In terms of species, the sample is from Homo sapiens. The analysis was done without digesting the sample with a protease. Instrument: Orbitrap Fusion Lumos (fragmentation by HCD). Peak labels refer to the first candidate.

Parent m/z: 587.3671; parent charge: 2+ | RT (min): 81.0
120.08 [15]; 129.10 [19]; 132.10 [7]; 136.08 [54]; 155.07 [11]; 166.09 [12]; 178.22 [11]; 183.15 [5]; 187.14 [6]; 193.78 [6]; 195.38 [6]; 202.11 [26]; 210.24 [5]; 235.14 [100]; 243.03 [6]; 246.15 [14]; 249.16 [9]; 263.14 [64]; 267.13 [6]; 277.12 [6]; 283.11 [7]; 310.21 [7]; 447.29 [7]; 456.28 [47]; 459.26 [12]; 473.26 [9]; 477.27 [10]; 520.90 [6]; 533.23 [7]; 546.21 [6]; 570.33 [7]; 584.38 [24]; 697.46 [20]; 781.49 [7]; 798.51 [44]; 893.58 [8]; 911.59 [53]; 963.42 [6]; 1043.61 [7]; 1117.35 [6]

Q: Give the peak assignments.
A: [(132.10, "y1"), (136.08, "immonium Y"), (235.14, "a2"), (246.15, "y2"), (263.14, "b2"), (447.29, "y8-18^2"), (456.28, "y4"), (459.26, "b4-18"), (477.27, "b4"), (584.38, "y5"), (697.46, "y6"), (781.49, "y7-17"), (798.51, "y7"), (893.58, "y8-18"), (911.59, "y8")]

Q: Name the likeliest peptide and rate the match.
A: VYLTIKPLNL
Estimated probability: 99%

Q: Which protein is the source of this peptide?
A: EF-hand calcium-binding domain-containing protein 7 (EFCAB7, A8K855), residues 302 to 311.

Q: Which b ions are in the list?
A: b2 and b4.

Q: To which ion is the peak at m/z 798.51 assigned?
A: That peak, m/z 798.51, is y7: the last 7 residues (TIKPLNL), charge 1+.